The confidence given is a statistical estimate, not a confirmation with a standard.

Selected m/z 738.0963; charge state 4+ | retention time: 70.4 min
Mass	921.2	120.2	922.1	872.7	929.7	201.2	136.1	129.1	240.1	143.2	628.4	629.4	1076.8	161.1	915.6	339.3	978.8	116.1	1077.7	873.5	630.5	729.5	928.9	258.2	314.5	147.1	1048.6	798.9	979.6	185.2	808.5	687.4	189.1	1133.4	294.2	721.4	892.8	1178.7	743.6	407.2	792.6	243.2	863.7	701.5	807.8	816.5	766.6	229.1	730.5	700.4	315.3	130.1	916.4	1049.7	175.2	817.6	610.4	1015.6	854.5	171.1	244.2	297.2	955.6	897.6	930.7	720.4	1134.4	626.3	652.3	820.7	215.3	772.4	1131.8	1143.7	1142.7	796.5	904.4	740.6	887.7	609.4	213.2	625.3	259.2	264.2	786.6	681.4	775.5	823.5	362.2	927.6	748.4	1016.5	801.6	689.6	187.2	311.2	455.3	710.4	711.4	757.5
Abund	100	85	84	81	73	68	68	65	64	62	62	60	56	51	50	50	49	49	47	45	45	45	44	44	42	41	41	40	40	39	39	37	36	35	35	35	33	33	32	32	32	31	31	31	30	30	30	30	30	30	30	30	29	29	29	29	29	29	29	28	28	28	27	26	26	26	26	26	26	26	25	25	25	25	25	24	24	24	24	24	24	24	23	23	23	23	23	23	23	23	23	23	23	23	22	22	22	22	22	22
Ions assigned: 147.1 (y1), 294.2 (y2), 407.2 (y3), 796.5 (y6), 897.6 (y14++), 1076.8 (y18++), 1133.4 (y19++), 801.6 (y20+++), 189.1 (b2), 129.1 (y1-H2O), 171.1 (b2-H2O), 161.1 (a2), 652.3 (b13++ or y10++), 766.6 (b15++ or y12++), 120.2 (Imm-F)
Possible identities:
* STSGNTHLGGEDFDNNVVDH[Carbamidomethyl]FIELFK: 55%
* STSGNTHLGGEDFD[Carbamidomethyl]NNVVDHFIELFK: 10%
* STSGNTHLGGEDFDNNVVD[Carbamidomethyl]HFIELFK: 10%
* anything else: 25%
Same sequence; the site is what is uncertain.
Neutral mass: 2948.356 Da

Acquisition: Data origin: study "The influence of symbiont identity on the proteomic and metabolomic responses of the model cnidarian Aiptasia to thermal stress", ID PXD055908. The biological material was derived from Exaiptasia diaphana. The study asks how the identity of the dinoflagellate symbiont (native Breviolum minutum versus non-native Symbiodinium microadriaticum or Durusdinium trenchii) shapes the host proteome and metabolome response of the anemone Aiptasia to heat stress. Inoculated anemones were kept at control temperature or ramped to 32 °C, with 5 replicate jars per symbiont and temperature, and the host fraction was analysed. Sample details: material: host tissue fraction (symbionts removed). The protein sample was treated with trypsin for digestion. For these measurements the instrument was Orbitrap Fusion Lumos and fragmentation was done by HCD. Fragments were measured at unit resolution, so match them within 0.5 m/z.